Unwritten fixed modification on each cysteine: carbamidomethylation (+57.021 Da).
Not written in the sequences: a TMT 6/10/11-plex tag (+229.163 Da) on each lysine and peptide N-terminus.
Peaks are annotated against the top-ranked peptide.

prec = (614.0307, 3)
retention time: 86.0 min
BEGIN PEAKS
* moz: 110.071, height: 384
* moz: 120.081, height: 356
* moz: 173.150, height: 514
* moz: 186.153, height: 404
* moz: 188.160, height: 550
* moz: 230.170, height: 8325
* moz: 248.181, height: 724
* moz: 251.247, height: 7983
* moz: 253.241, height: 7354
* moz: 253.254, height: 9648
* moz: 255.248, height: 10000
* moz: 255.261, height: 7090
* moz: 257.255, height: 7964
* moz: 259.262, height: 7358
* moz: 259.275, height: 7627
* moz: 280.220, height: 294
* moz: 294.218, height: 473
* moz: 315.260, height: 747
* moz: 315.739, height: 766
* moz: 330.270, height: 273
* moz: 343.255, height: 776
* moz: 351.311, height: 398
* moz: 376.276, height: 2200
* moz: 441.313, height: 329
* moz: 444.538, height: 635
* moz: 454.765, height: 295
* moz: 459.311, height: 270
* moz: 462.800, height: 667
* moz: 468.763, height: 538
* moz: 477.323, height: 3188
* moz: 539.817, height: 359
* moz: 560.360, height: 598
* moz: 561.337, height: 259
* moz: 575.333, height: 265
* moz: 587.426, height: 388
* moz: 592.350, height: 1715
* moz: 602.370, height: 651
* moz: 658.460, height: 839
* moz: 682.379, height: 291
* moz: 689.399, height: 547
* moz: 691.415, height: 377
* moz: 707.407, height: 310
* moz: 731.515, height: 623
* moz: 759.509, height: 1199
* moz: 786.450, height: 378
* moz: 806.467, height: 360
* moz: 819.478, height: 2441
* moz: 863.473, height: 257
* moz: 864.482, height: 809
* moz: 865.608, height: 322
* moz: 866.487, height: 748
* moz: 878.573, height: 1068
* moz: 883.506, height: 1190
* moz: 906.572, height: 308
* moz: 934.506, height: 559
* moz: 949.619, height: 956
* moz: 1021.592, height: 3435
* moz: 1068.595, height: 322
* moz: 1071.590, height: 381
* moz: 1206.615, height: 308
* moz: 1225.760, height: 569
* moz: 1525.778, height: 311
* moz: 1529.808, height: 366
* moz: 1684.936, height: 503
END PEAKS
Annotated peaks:
120.081	Imm-F
230.170	intact tag
294.218	b1^2
376.276	y1
459.311	y2-H2O
477.323	y2
539.817	b6^2
575.333	b7^2
587.426	b1
592.350	y3
658.460	b2
682.379	b9^2
691.415	y4
731.515	a3
759.509	b3
819.478	y6
906.572	b4
934.506	y7
1021.592	b5
Matches:
1. KATFN(+0.98)GAVDTK (0.99)
Modifications: deamidation on N5
Elemental formula: C74[13C]12H141N16[15N]3O24
Theoretical neutral mass: 1839.0710 Da
Mass error: -0.4 ppm
Cleavages seen: 10 of 10
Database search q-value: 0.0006

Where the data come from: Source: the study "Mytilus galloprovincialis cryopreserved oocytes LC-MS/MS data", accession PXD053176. The sample analysed here came from Mytilus galloprovincialis. Sample conditions: material: oocytes; multiplexed conditions: seawater control, DMSO 1.5 M, ethylene glycol 1.5 M, each cryoprotectant with flash freezing or monitored slow freezing; fraction: 5. Digestion protease: trypsin. MS/MS acquired on LTQ Orbitrap Elite.